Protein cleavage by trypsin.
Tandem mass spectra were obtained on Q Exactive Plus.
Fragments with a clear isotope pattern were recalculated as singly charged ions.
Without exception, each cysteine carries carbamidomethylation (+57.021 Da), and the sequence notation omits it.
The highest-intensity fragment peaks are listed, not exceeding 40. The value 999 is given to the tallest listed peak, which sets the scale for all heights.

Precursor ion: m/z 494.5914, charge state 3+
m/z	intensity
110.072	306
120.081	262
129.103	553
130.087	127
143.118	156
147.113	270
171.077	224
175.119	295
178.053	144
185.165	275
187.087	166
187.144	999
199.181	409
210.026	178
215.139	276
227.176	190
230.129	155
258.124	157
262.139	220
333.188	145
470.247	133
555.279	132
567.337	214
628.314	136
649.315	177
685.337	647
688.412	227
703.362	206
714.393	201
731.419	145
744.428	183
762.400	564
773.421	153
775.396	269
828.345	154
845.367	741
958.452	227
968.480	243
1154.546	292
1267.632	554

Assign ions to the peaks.
y1 147.113 | y2 262.139 | y6 703.362 | y8 968.480 | y10 1154.546 | y11 1267.632 | b2 215.139 | y1-H2O 129.103 | y1-NH3 130.087 | y3-H2O 2+ 187.087 | a2 187.144 | immonium H 110.072

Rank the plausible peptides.
TLLGEHQVNVEDK (confidence 99%)

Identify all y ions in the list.
y1, y2, y6, y8, y10 and y11.

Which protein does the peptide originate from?
Type VI secretion system tip protein VgrG (tssI, A0A7H8UFT1), residues 120 to 132 (other genes whose proteins hold it: 5).

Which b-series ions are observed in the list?
b2.

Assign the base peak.
Ion a2 is the peak at m/z 187.144: the first 2 residues (TL), charge 1+, minus CO.